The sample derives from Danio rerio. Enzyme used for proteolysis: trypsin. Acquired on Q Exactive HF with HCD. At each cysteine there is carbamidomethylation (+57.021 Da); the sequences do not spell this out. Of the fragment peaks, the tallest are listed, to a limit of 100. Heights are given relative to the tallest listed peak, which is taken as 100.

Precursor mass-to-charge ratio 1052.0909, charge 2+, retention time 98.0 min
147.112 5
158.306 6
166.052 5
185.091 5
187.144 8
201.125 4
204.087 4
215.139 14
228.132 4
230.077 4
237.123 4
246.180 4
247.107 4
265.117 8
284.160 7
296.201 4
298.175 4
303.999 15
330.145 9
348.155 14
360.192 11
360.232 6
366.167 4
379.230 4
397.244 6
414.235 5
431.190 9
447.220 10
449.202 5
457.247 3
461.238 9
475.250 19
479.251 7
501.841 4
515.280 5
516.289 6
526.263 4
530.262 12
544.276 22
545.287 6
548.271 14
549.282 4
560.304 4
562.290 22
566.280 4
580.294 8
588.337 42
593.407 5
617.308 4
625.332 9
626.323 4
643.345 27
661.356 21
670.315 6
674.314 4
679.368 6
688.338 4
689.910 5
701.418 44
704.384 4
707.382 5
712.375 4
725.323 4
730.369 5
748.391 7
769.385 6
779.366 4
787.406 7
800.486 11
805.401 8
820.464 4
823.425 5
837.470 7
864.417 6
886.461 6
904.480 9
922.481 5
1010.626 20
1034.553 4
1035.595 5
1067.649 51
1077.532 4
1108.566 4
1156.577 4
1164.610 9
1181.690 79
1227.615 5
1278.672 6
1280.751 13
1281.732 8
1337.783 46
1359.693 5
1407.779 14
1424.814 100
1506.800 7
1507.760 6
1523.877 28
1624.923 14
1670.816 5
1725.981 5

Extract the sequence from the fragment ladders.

At charge 2+, a precursor m/z of 1052.0909 gives a neutral mass of 2102.167 Da.

The y-ion series, read from the C-terminus, with a start of 19.018 (water plus a proton):
y1 147.112: +128.094 = K
y2 246.180: +99.068 = V
y4 475.250: +229.070 = a gap that fits D + N (order open)
y5 588.337: +113.087 = L/I
y6 701.418: +113.081 = L/I
y7 800.486: +99.068 = V
y9 1010.626: +210.140 = a gap that fits L/I + P (order open)
y10 1067.649: +57.023 = G
y11 1181.690: +114.041 = N
y12 1280.751: +99.061 = V
y13 1337.783: +57.032 = G
y14 1424.814: +87.031 = S
y15 1523.877: +99.063 = V
y16 1624.923: +101.046 = T
y17 1725.981: +101.058 = T
Taking the last y ion from MH+ leaves 377.19 = residues left unassigned

From a start of one proton (1.007), the b ions read from the N-terminal end:
b2 215.139: +214.132 = a gap that fits L/I + T (order open)
b4 479.251: +264.112 = a gap that fits T + Y (order open)
b5 580.294: +101.043 = T
b6 679.368: +99.074 = V
b8 823.425: +144.057 = a gap that fits G + S (order open)
b9 922.481: +99.056 = V

Joining the ladders at b 215.139 and y 1725.981: 163.06 = Y

Result: [gap 214.132]YTTVSGVNG[gap 210.140]VLL[gap 229.070]VK, incomplete where a mass is shown. L is written for L/I.

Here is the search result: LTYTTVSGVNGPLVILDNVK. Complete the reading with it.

Gap 214.132 -> LT (214.132)
Gap 210.140 -> PL (210.137)
Gap 229.070 -> DN (229.070)
Calculated mass 2102.162 Da; observed 2102.167 Da.

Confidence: 99%
Matched peaks: y1 at 147.112; y2 at 246.180; y4 at 475.250; y5 at 588.337; y6 at 701.418; y7 at 800.486; y9 at 1010.626; y10 at 1067.649; y11 at 1181.690; y12 at 1280.751; y13 at 1337.783; y14 at 1424.814; y15 at 1523.877; y16 at 1624.923; y17 at 1725.981; b2 at 215.139; b4 at 479.251; b5 at 580.294; b6 at 679.368; b8 at 823.425; b9 at 922.481; y4-H2O at 457.247; y14-NH3 at 1407.779; y14-NH3 2+ at 704.384; b3-H2O at 360.192; b4-H2O at 461.238; b5-H2O at 562.290; b6-H2O at 661.356; b7-H2O at 748.391; b8-H2O at 805.401; b9-H2O at 904.480; a2 at 187.144; internal-TV at 201.125; internal-DN at 230.077; internal-TY-CO at 237.123; internal-TY-H2O at 247.107; internal-TY at 265.117; internal-TYT-H2O at 348.155; internal-TYT at 366.167